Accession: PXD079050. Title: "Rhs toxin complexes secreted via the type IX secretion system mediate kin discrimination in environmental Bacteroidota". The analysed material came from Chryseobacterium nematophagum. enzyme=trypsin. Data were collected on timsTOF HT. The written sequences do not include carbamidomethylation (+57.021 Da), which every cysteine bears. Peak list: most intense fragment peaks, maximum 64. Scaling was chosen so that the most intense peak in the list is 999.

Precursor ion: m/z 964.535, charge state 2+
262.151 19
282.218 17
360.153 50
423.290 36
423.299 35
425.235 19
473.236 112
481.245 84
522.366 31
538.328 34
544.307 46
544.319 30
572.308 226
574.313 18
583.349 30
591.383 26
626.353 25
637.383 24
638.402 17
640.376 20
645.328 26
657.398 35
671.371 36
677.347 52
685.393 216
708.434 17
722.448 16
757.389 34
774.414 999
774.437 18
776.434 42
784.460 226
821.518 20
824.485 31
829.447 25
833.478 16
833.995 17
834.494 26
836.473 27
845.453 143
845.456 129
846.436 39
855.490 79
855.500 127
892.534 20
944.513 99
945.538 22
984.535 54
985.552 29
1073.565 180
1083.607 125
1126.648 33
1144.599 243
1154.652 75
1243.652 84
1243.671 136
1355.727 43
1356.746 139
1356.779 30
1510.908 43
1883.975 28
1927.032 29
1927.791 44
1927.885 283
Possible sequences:
* DFPLVLVAEVAPPVYNGK - 99%
Mods: none; Formula: C92H142N20O25; Theoretical neutral mass: 1927.0455 Da; Explained intensity: 69%; Bond coverage: 11 of 17; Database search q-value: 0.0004; Observed mass: 1927.055 Da; Peptide ends: one end was not made by the enzyme
Labelled peaks:
262.151 19 unassigned
282.218 17 unassigned
360.153 50 b3
423.290 36 unassigned
423.299 35 PLVL internal
425.235 19 unassigned
473.236 112 b4
481.245 84 y4
522.366 31 PLVLV internal
538.328 34 unassigned
544.307 46 unassigned
544.319 30 unassigned
572.308 226 b5
574.313 18 unassigned
583.349 30 unassigned
591.383 26 unassigned
626.353 25 unassigned
637.383 24 unassigned
638.402 17 unassigned
640.376 20 unassigned
645.328 26 unassigned
657.398 35 a6
671.371 36 unassigned
677.347 52 unassigned
685.393 216 b6
708.434 17 unassigned
722.448 16 unassigned
757.389 34 y7-NH3
774.414 999 y7
774.437 18 unassigned
776.434 42 y15-NH3^2
784.460 226 b7
821.518 20 unassigned
824.485 31 y16-H2O^2
829.447 25 unassigned
833.478 16 y16^2
833.995 17 unassigned
834.494 26 unassigned
836.473 27 unassigned
845.453 143 y8
845.456 129 unassigned
846.436 39 unassigned
855.490 79 unassigned
855.500 127 b8
892.534 20 unassigned
944.513 99 y9
945.538 22 unassigned
984.535 54 b9
985.552 29 unassigned
1073.565 180 y10
1083.607 125 b10
1126.648 33 a11
1144.599 243 y11
1154.652 75 b11
1243.652 84 unassigned
1243.671 136 y12
1355.727 43 unassigned
1356.746 139 y13
1356.779 30 unassigned
1510.908 43 unassigned
1883.975 28 unassigned
1927.032 29 unassigned
1927.791 44 unassigned
1927.885 283 unassigned